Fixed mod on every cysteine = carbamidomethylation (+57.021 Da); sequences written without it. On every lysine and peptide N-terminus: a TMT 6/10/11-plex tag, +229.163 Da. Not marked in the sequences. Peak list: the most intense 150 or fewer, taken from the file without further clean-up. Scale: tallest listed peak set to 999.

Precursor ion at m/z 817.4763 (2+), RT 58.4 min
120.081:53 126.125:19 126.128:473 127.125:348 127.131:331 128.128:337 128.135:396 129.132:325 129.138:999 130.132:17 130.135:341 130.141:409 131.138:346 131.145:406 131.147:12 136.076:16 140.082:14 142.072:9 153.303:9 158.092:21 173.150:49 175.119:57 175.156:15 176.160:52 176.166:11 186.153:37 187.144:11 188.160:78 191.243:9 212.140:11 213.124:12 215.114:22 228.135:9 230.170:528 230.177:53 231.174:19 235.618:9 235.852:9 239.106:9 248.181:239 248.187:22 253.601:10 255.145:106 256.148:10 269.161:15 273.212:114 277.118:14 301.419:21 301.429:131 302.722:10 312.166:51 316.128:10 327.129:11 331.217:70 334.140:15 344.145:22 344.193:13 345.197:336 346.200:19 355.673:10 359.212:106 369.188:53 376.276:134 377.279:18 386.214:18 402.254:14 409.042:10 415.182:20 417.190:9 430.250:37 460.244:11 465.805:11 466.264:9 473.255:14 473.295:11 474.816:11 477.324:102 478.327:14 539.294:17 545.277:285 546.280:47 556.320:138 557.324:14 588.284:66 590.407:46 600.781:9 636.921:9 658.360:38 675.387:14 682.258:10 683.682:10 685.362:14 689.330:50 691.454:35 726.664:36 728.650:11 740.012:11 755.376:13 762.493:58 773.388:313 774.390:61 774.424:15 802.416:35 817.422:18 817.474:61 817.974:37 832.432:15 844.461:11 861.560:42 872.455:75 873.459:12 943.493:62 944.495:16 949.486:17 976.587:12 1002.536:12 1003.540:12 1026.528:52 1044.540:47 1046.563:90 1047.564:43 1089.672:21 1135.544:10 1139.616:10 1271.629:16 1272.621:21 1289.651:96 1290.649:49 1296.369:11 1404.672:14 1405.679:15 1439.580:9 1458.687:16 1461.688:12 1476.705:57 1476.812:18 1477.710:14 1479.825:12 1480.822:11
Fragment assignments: 376.276 is y1, 477.324 is y2, 590.407 is y3, 691.454 is y4, 762.493 is y5, 861.560 is y6, 976.587 is y7, 1089.672 is y8, 359.212 is b1, 430.250 is b2, 545.277 is b3, 658.360 is b4, 773.388 is b5, 872.455 is b6, 943.493 is b7, 1044.540 is b8, 755.376 is b5-H2O, 1026.528 is b8-H2O, 1139.616 is b9-H2O, 331.217 is a1, 402.254 is a2, 844.461 is a6, 817.474 is p 2+, 344.145 is int(DLD), 415.182 is int(ADLD), 230.170 is whole tag, 126.125 is reporter ion, 126.128 is reporter ion, 127.125 is reporter ion, 127.131 is reporter ion, 128.128 is reporter ion, 128.135 is reporter ion, 129.132 is reporter ion, 129.138 is reporter ion, 130.132 is reporter ion, 130.135 is reporter ion, 130.141 is reporter ion, 131.138 is reporter ion, 131.145 is reporter ion, 131.147 is reporter ion, 231.174 is whole tag isotope, 377.279 is y1 isotope, 478.327 is y2 isotope, 546.280 is b3 isotope, 774.390 is b5 isotope, 817.974 is p 2+ isotope, 873.459 is b6 isotope, 944.495 is b7 isotope
Interpretation: EADLDVATITK (99%)
Molecular formula: C66[13C]8H126N14[15N]2O24
Calculated mass: 1632.9340 Da
Error: +2.5 ppm
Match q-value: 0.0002
Protein: Nuclear pore complex protein Nup107 (Nup107, Q8BH74)
Residues: 628-638
Taxon: Mus musculus

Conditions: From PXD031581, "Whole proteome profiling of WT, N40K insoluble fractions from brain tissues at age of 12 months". The sample analysed here came from Mus musculus. Recorded for this sample: run type: fraction series; material: hippocampus; time: 12 months of age; extract: RIPA-insoluble fraction (8 M urea, 2% SDS); tmt mix: wild type and N40K transgenic; fraction: 33. Proteins were digested with trypsin. The instrument in this experiment was Q Exactive HF; ions were fragmented by HCD.